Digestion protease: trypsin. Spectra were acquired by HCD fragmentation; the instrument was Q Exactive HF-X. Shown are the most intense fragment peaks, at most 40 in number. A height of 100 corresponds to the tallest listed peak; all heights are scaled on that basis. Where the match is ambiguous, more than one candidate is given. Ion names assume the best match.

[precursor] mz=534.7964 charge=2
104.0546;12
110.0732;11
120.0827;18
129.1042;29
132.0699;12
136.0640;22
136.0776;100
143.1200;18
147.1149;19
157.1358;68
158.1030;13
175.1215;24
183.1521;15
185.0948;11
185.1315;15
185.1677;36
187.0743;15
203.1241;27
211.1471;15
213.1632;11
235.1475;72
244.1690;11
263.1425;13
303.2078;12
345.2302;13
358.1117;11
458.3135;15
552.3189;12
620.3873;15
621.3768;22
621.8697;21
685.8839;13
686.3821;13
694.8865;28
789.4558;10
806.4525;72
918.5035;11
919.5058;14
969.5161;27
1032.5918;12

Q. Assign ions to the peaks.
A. {"y1": 147.1149, "y3": 303.2078, "y6": 620.3873, "y8": 806.4525, "y9": 969.5161, "b2": 263.1425, "y1-18": 129.1042, "a2": 235.1475, "imm(F)": 120.0827, "imm(Y)": 136.0776}

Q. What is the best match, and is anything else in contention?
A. VYGEFGLGVK
Match probability: 99%